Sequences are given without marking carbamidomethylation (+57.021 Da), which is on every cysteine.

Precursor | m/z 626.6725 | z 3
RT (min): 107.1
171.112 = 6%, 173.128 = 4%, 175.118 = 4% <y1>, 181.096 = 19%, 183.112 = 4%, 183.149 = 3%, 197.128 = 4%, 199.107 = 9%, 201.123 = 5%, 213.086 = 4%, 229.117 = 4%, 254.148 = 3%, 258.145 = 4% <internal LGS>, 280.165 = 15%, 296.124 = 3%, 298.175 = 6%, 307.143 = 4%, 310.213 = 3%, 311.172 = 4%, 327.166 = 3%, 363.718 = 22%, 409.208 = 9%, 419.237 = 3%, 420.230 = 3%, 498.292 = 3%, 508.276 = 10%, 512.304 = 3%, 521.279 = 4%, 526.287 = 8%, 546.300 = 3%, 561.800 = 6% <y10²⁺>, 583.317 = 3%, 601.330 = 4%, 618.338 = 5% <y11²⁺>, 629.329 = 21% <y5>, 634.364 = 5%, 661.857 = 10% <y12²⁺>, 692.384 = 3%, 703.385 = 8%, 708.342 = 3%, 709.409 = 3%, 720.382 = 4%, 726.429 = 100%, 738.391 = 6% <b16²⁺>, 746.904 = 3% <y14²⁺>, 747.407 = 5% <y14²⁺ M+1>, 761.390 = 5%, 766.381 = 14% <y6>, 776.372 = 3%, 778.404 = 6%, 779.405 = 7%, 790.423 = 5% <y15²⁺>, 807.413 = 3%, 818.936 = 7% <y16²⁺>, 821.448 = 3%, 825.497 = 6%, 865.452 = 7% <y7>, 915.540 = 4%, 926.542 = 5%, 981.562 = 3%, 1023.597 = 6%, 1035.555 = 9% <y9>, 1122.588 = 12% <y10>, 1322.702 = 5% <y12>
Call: AGLGSGLSLSGLVHPELS[Formyl]R
Probability correct: 0.85
Alternative assignments: something else (0.15)
Mods: formylation on S18; Theoretical neutral mass: 1877.0007 Da; Precursor mass error: -2.7 ppm; Cleavages seen: 12 of 18; Protein match: Very long-chain specific acyl-CoA dehydrogenase, mitochondrial (ACADVL, P49748); Taxon: Homo sapiens; Neutral mass: 1876.996 Da; Order not fixed by the main ion series: A1-L3, G6-L7, G11-L12, P15-E16, L17-S18

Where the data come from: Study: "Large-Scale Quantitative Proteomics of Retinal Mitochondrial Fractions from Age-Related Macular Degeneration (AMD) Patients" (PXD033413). Sample species: Homo sapiens. The sample: material: retinal pigment epithelium, organelle-enriched fraction; clinical group: early AMD (Minnesota Grading System stage 2). Digestion of the proteins employed trypsin. Source instrument: Orbitrap Fusion Lumos.